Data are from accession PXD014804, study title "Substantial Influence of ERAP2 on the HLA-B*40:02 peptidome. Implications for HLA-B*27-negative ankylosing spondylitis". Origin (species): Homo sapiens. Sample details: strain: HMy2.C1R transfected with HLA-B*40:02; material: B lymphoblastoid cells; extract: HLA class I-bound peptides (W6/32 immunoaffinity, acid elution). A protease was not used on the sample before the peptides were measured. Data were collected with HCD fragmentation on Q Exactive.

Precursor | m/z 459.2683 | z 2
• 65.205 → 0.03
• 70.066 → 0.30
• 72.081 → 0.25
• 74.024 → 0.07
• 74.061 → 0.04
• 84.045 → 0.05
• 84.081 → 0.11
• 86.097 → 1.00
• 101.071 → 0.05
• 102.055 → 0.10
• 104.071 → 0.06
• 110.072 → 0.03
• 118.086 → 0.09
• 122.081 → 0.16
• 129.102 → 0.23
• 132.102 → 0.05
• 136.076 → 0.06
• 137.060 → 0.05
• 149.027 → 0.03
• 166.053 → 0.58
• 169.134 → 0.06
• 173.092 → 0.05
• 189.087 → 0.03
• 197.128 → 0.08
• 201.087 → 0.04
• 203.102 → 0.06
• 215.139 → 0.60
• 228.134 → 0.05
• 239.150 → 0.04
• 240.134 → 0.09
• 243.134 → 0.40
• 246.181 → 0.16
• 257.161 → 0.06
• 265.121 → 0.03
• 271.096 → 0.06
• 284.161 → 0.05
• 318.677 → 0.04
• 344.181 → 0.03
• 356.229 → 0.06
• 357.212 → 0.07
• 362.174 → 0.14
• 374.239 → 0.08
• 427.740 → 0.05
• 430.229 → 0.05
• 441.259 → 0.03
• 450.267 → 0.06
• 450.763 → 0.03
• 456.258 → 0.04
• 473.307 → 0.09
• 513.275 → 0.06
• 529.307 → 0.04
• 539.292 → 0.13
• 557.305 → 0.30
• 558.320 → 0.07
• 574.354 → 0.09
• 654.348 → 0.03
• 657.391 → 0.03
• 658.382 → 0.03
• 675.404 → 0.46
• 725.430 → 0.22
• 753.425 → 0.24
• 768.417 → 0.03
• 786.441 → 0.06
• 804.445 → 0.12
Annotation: y1 = 118.086 | y2 = 246.181 | y3 = 374.239 | y4 = 473.307 | y5 = 574.354 | y6 = 675.404 | y7 = 804.445 | b2 = 243.134 | b3 = 344.181 | y3-H2O = 356.229 | y3-NH3 = 357.212 | y6-H2O = 657.391 | y6-NH3 = 658.382 | y7-H2O = 786.441 | b6-H2O = 654.348 | a2 = 215.139 | precursor-H2O 2+ = 450.267 | internal TT = 203.102 | internal VQ = 228.134 | internal QK = 257.161 | internal TTVQ = 430.229 | imm. V = 72.081 | imm. T = 74.061 | imm. E-H2O = 84.045 | imm. K-NH3 = 84.081 | imm. L/I = 86.097 | imm. Q = 101.071 | imm. E = 102.055
Sequences that fit: {"LETTVQKV": "99%"}
Modifications: none
Chemical formula: C40H72N10O14
Error: -1.0 ppm
Backbone bonds with an ion: 7 of 7
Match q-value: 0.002
From protein: U4/U6.U5 tri-snRNP-associated protein 1 (SART1, O43290)
Residues: 651-658
Organism: Homo sapiens
Neutral mass: 916.522 Da